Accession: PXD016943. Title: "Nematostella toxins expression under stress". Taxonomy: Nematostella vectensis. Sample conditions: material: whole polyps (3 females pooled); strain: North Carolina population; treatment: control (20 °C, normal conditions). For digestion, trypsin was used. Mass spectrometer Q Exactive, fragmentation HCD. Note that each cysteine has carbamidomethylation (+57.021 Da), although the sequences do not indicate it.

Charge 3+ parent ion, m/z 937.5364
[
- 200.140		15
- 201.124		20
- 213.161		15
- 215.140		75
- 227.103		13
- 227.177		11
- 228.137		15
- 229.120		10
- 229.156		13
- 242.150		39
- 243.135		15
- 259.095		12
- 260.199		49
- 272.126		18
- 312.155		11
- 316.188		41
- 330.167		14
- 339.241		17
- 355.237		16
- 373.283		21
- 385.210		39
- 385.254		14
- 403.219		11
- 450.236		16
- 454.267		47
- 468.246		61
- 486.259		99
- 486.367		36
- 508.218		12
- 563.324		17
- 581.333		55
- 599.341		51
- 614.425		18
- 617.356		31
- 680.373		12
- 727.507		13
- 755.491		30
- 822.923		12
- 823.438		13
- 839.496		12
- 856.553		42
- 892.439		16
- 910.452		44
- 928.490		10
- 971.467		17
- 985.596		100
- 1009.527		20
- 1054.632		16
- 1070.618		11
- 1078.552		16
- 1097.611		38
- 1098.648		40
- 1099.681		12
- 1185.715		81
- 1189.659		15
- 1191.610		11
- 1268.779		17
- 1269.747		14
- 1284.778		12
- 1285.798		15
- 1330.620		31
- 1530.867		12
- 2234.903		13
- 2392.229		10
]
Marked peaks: y2 +IK = 260.199, y3 +L = 373.283, y4 +L = 486.367, y5 +Q = 614.425, y6 +L = 727.507, y7 +E = 856.553, y8 +E = 985.596, y10 +SI = 1185.715, y11 +V = 1284.778, y16++ = 928.490, y19++ +PIK = 1097.611, b2 +TI = 215.140, b3 +T = 316.188, b4 +S = 403.219, b6 +TI = 617.356, b10 = 1070.618, b4-H2O = 385.210, b5-H2O = 486.259, b6-H2O = 599.341, SI internal = 201.124, PE internal = 227.103, LL internal = 227.177, EV internal = 229.120, LQ internal = 242.150, IE internal = 243.135, EE internal = 259.095, TEV-H2O internal = 312.155, TEV internal = 330.167, PIK internal = 339.241, LQL internal = 355.237, PIKD internal = 454.267
Match: TITSTIPIKDPETEVSIEELQLLIK
How sure: 99%
PTMs: none | Elemental formula: C126H216N28O43 | Calculated monoisotopic mass: 2809.5576 Da | Precursor mass error: +10.6 ppm | Backbone bonds with an ion: 15 of 24 | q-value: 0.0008 | Species: Nematostella vectensis | Precursor neutral mass: 2809.587 Da | Residues the ladder does not order: T1-I2, T5-I6, P7-K9, P11-E14, S16-I17, I24-K25